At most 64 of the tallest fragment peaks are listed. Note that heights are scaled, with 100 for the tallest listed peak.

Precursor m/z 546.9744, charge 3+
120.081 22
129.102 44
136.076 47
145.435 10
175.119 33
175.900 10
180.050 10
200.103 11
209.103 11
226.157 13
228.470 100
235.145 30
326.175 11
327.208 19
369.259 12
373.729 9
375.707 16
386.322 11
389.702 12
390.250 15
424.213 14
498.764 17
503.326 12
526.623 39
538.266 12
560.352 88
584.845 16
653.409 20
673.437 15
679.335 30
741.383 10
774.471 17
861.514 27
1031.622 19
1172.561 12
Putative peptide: VYAHHAVSTLGISKR (0.99)
PTMs: none; Calculated mass: 1637.9002 Da; Bonds covered: 9 of 14; Source protein: Inactive hydroxysteroid dehydrogenase-like protein 1 (HSDL1, Q3SXM5); Protein positions: 274-288; Neutral mass: 1637.901 Da; Residues whose order the peaks leave open: V1-H4, S8-T9, S13-K14
Annotation: y1 175.119, y3 390.250, y4 503.326, y5 560.352, y6 673.437, y8 861.514, y10 1031.622, y11 2+ 584.845, b6 679.335, b7 2+ 389.702, b8-H2O 2+ 424.213, a2 235.145, int(AH) 209.103, imm(Y) 136.076

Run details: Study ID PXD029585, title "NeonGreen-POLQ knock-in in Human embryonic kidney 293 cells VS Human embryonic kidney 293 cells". The sample was obtained from Homo sapiens. Experimental condition: strain: HEK-293T; material: nuclear extract; extract: mNeonGreen-Trap immunoprecipitation. Proteins were proteolysed with trypsin. Fragment spectra were generated by HCD and measured on Orbitrap Exploris 480.